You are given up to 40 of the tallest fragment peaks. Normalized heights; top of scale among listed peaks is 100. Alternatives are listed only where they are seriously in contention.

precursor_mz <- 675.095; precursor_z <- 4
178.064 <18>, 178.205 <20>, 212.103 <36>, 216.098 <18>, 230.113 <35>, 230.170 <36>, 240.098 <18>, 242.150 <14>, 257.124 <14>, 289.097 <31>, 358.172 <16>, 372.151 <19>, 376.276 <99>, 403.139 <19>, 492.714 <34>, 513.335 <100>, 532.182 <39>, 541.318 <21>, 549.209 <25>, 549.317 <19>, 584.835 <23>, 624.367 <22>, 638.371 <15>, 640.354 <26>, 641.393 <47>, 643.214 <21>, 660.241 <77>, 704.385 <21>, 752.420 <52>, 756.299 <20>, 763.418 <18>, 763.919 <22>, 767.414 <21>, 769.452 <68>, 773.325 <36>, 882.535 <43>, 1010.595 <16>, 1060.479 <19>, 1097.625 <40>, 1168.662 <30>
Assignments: 513.335 y(2); 376.276 y(1); 660.241 b(5); 769.452 y(4); 752.420 y(4)-NH3; 641.393 y(3); 882.535 y(5); 1097.625 y(7); 532.182 b(4); 230.170 cleaved tag; 212.103 int. QT-H2O; 773.325 b(6); 230.113 int. QT; 289.097 b(2); 1168.662 y(8); 640.354 y(9)-NH3²⁺; 584.835 y(8)²⁺; 624.367 y(3)-NH3; 763.919 y(11)²⁺ 13C; 704.385 y(10)-NH3²⁺; 643.214 b(5)-NH3; 756.299 b(6)-NH3; 403.139 b(3); 372.151 int. QNE; 549.317 y(7)²⁺; 763.418 y(11)²⁺; 216.098 int. SQ; 358.172 int. TQQ; 1010.595 y(6); 242.150 int. QL; 257.124 int. QQ
Putative peptide: C(cam)QNEQLQTAVTQQASQIQQHK(tmt)
Certainty: firm
Chemical formula: C108[13C]4H186N35[15N]O39S
Theoretical neutral mass: 2696.3503 Da
Source protein: General vesicular transport factor p115 (Uso1, Q9Z1Z0)
Residues: 678-698
Protein's organism: Mus musculus
Order not fixed by the main ion series: C1-Q2, Q7-V10, T11-Q13

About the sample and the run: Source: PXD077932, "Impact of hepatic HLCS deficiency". The origin of the sample is Mus musculus. Digestion was done with trypsin. The fragmentation method was HCD, and the measurements were made on Orbitrap Fusion Lumos.